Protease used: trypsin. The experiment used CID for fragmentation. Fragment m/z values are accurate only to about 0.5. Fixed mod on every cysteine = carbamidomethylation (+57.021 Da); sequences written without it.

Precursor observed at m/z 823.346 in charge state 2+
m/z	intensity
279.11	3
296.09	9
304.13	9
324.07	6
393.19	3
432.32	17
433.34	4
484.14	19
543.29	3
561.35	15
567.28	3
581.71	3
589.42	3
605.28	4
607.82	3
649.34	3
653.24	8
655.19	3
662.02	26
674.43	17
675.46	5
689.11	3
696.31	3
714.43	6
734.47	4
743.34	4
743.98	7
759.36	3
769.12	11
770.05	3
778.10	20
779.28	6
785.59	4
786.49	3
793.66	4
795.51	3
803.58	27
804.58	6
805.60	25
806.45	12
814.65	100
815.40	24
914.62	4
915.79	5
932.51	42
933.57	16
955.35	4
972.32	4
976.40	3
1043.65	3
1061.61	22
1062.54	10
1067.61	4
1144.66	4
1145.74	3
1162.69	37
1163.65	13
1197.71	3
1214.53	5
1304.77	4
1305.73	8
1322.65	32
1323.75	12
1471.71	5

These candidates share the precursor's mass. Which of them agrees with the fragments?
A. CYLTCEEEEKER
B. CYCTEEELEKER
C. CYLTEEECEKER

B fits best. How many b and y ions match? 10 for A, 18 for B and 10 for C.

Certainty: very strong
Peak identities: 296.09 (a2), 304.13 (y2), 324.07 (b2), 432.32 (y3), 433.34 (y3 M+1), 484.14 (b3), 543.29 (y4-H2O), 561.35 (y4), 567.28 (b4-H2O), 662.02 (y10 2+), 674.43 (y5), 675.46 (y5 M+1), 696.31 (b5-H2O), 743.34 (y11 2+), 785.59 (y6-H2O), 803.58 (y6), 804.58 (y6 M+1), 814.65 (precursor-H2O 2+), 914.62 (y7-H2O), 932.51 (y7), 933.57 (y7 M+1), 955.35 (b7-NH3), 972.32 (b7), 1043.65 (y8-H2O), 1061.61 (y8), 1062.54 (y8 M+1), 1144.66 (y9-H2O), 1145.74 (y9-H2O M+1), 1162.69 (y9), 1163.65 (y9 M+1), 1214.53 (b9), 1304.77 (y10-H2O), 1322.65 (y10), 1323.75 (y10 M+1), 1471.71 (b11)